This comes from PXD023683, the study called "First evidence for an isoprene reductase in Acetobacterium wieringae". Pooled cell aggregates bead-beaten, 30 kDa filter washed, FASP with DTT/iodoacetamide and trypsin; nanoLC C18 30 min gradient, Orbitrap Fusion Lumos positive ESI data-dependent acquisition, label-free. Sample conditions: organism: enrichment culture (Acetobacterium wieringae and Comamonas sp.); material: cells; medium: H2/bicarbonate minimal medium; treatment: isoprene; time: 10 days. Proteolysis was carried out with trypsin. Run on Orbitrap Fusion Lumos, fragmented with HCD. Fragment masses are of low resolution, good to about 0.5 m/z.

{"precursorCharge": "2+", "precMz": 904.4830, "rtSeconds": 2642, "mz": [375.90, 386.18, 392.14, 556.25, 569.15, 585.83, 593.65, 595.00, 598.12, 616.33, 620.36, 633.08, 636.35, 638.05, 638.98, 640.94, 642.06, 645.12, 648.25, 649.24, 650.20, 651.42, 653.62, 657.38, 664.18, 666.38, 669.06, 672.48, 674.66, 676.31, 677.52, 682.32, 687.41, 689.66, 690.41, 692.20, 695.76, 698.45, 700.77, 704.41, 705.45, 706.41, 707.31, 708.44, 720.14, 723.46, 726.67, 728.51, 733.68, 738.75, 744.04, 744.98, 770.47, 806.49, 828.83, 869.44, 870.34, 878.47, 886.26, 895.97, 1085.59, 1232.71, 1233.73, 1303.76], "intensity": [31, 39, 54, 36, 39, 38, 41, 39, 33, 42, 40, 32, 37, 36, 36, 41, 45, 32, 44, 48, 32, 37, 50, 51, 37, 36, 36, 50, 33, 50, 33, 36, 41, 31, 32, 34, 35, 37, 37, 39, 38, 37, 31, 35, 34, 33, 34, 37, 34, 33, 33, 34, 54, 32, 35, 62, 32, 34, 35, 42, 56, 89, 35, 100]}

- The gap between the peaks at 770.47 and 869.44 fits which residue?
  Delta = 98.97; match: valine (V) (residue mass 99.07).

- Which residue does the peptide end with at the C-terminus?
  That is arginine (R).

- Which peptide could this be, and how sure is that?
  LDYLAFTDVLTGLPNR
Certainty: secure

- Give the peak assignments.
  386.18 [y3], 556.25 [y5], 657.38 [y6], 770.47 [y7], 869.44 [y8], 1085.59 [y10], 1232.71 [y11], 1303.76 [y12], 392.14 [b3], 723.46 [b6], 870.34 [y8 isotope], 1233.73 [y11 isotope]

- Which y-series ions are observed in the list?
  y3, y5, y6, y7, y8, y10, y11 and y12.

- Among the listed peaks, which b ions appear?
  b3 and b6.

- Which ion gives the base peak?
  What appears at m/z 1303.76 is y12, namely the last 12 residues (AFTDVLTGLPNR), charge 1+.

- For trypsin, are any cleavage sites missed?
  The peptide contains none.